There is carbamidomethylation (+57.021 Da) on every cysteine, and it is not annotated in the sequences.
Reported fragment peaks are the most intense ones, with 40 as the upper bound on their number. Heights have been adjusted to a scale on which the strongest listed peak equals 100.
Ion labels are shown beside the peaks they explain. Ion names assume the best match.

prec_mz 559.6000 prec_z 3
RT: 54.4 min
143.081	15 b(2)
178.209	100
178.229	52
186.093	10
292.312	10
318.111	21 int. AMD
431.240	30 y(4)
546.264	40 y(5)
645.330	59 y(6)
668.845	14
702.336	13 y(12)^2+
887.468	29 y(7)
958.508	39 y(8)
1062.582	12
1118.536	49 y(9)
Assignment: AAMDAVCAK(gg)VDAANR (confidence 0.99)
PTMs: a diglycine remnant of ubiquitin on K9
Explained intensity: 60%
Bonds covered: 8 of 14

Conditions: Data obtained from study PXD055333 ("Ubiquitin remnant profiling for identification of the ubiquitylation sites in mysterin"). Derived from Homo sapiens. Recorded for this sample: strain: HEK293T; material: cells; genotype: mysterin wild type overexpression; extract: K-ε-GG ubiquitin remnant peptide enrichment. enzyme=trypsin. Fragmentation: HCD; instrument: Orbitrap Fusion Lumos.